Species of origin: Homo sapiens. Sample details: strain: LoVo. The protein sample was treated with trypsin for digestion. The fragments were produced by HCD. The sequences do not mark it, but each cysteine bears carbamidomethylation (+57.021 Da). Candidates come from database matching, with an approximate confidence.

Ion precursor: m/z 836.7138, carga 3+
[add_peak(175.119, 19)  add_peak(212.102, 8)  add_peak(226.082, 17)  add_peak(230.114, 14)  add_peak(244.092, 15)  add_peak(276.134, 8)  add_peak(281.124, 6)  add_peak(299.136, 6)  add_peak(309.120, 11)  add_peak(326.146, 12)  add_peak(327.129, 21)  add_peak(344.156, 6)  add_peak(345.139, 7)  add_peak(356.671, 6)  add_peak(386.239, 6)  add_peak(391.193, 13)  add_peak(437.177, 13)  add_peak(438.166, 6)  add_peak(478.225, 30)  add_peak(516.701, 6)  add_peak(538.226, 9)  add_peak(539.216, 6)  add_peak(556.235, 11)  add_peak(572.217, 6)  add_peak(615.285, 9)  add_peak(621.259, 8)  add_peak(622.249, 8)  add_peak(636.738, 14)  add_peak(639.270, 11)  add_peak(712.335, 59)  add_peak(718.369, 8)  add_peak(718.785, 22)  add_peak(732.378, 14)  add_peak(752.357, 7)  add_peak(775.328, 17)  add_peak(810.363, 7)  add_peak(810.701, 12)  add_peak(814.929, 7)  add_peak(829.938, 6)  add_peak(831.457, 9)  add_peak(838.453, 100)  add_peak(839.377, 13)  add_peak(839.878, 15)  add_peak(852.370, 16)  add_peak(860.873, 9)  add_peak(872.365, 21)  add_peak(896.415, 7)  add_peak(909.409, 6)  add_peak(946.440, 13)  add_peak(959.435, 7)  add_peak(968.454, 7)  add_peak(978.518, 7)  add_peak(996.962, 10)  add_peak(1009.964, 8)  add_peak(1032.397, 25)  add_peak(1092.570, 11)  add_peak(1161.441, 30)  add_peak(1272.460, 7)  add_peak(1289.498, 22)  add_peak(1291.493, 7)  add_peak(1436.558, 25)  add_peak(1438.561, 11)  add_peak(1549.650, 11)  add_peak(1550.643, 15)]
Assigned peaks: y6 = 712.335, y4 = 478.225, y9 = 1161.441, y11 = 1436.558, y8 = 1032.397, y11^2 = 718.785, y10 = 1289.498, y7 = 872.365, y1 = 175.119, y12^2 = 775.328, y13^2 iso1 = 839.878, y12 iso1 = 1550.643, int. TQ = 230.114, y10-NH3^2 = 636.738, y13^2 = 839.377, y15^2 = 946.440, y3 = 391.193, int. HST = 326.146, y12 = 1549.650, y16^2 = 996.962, y5 = 615.285, int. PHSTD = 538.226, int. TQ-H2O = 212.102, int. FQ = 276.134, y10-NH3 = 1272.460, b13-NH3^2 = 810.363, y5-H2O^2 = 299.136, int. NTQ = 344.156, y6^2 = 356.671, y9-H2O^2 = 572.217, y8^2 = 516.701
Top candidate: [Carbamyl]-ENTQTTIKLFQECCPHSTDR 85%; or ENTQTTIK[Carbamyl]LFQECCPHSTDR 10%
The fragments leave the site open.
Mods: carbamylation on the N-terminus | Formula: C102H162N32O38S2 | Calculated monoisotopic mass: 2507.1169 Da | Precursor mass error: +1.1 ppm | Matched intensity: 54% | Bond coverage: 14 of 19 | Protein match: Heterogeneous nuclear ribonucleoprotein K (HNRNPK, P61978) | Species: Homo sapiens | Stretches of unproven order: E1-Q4, T6-I7, T18-D19